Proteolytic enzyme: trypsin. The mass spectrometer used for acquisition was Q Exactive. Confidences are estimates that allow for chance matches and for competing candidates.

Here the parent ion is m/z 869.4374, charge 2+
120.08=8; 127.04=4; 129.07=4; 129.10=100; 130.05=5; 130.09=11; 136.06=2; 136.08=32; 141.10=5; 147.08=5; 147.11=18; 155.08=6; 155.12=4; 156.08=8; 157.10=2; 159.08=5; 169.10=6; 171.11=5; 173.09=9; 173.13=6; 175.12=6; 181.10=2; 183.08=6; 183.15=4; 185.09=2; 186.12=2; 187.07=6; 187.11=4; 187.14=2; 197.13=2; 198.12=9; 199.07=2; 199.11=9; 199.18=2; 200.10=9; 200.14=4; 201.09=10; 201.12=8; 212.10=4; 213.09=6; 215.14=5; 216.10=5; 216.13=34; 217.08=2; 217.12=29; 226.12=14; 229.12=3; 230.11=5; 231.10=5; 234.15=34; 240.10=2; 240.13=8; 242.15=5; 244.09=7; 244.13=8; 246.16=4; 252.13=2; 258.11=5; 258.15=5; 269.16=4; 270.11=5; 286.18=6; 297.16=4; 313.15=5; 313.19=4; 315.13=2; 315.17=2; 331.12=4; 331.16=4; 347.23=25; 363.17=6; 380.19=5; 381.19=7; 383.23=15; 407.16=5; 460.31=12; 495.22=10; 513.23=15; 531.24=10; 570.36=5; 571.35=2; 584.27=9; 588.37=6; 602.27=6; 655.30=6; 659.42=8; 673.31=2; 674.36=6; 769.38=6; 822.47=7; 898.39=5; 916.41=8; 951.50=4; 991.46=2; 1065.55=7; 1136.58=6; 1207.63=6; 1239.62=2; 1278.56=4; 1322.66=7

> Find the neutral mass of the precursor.
1736.860 Da, the result of (m/z minus 1.00728) times 2.

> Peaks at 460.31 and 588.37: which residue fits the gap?
Observed 128.06, residue mass 128.06, matched to glutamine (Q).

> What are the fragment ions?
y1-H2O = 129.10 | y1-NH3 = 130.09 | immonium Y = 136.08 | y1 = 147.11 | int AS = 159.08 | a2 = 173.09 | int LS-CO = 173.13 | b2-H2O = 183.08 | int DA = 187.07 | int AQ = 200.10 | b2 = 201.09 | int LS = 201.12 | int NE-CO = 216.10 | y2-H2O = 216.13 | y2-NH3 = 217.12 | y2 = 234.15 | int QI = 242.15 | int NE = 244.09 | int KD = 244.13 | int DAA = 258.11 | b3-H2O = 270.11 | int SKD-H2O = 313.15 | int AQI = 313.19 | int ANE = 315.13 | int KDA = 315.17 | int SKD = 331.16 | y3 = 347.23 | int YAQ = 363.17 | int NEY = 407.16 | y4 = 460.31 | b5-H2O = 513.23 | b5 = 531.24 | y5-H2O = 570.36 | y5-NH3 = 571.35 | b6-H2O = 584.27 | y5 = 588.37 | b6 = 602.27 | b7-H2O = 655.30 | y6 = 659.42 | b7 = 673.31 | y7 = 822.47 | b9-H2O = 898.39 | b9 = 916.41 | y8 = 951.50 | y9 = 1065.55 | y10 = 1136.58 | y11 = 1207.63 | b12 = 1278.56 | y12 = 1322.66

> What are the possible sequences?
EASKDAANEYAQILSK [99%]

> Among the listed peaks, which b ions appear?
b2, b5, b6, b7, b9 and b12.

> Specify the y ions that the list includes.
y1, y2, y3, y4, y5, y6, y7, y8, y9, y10, y11 and y12.

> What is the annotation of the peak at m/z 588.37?
The signal at m/z 588.37 is annotated y5: the last 5 residues (QILSK), charge 1+.